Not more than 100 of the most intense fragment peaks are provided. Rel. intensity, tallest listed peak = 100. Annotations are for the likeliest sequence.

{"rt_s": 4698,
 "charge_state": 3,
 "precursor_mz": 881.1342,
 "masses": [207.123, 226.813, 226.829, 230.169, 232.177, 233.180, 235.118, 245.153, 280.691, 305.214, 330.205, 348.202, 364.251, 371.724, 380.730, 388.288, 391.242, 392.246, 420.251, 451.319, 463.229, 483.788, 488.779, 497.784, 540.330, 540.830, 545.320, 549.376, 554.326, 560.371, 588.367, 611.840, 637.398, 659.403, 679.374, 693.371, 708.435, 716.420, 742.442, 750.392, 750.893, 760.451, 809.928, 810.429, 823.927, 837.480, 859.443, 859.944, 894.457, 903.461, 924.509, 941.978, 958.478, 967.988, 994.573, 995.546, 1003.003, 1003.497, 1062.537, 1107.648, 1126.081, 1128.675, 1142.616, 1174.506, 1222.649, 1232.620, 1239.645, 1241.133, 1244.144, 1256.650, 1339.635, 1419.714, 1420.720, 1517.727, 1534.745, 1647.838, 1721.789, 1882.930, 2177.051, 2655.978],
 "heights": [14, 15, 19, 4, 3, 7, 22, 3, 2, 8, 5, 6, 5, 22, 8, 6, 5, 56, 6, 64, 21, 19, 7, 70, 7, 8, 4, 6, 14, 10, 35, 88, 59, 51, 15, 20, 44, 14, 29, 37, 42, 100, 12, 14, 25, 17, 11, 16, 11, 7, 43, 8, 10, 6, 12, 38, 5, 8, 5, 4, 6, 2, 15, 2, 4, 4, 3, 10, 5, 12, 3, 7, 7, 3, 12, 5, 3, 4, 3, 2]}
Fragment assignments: 451.32 y1 +K(tmtpro) | 637.40 y2 +W | 708.44 y3 +A | 837.48 y4 +E | 924.51 y5 +S | 995.55 y6 +A | 1142.62 y7 +F | 1256.65 y8 +N | 1419.71 y9 +Y | 1534.75 y10 +D | 1647.84 y11 +L | 392.25 b1 +(tmtpro)-S | 588.37 b3 +PV | 659.40 b4 +A | 760.45 b5 +T | 497.78 b7^2+ +PH | 1107.65 b8 +L | 554.33 b8^2+ | 611.84 b9^2+ +D | 693.37 b10^2+ +Y | 750.39 b11^2+ +N | 823.93 b12^2+ +F | 859.44 b13^2+ +A | 1003.00 b16^2+ +SEA | 1517.73 y10-17 | 742.44 b5-18 | 488.78 b7-18^2+ | 545.32 b8-18^2+ | 958.48 b15-18^2+ | 364.25 a1 | 560.37 a3 | 207.12 int PH-28 | 235.12 int PH | 348.20 int PHL | 463.23 int PHLD | 305.21 whole tag | 750.89 b11^2+ isotope | 859.94 b13^2+ isotope | 1003.50 b16^2+ isotope | 1420.72 y9 isotope
Best candidate: (tmtpro)-SPVATPHLDYNFASEAWK(tmtpro)
Certainty: 99%
PTMs: a TMTpro tag on the N-terminus and a TMTpro tag on K18 | Chemical formula: C110[13C]14H183N25[15N]4O34 | Error: -1.0 ppm | Observed mass: 2640.381 Da | Order not shown by the fragments: P2-V3, P6-H7

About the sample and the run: Material from Bdellovibrio bacteriovorus HD100 was analysed. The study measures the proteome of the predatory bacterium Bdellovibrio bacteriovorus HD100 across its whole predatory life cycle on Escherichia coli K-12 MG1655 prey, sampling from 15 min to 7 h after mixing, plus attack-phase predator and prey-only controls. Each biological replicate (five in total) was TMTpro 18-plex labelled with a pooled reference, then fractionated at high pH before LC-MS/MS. Experimental condition: strain: HD100 and K-12 MG1655; material: cell pellet; genotype: wild type; medium: Ca/HEPES buffer. Enzyme: trypsin. Acquisition was done on Orbitrap Fusion Lumos.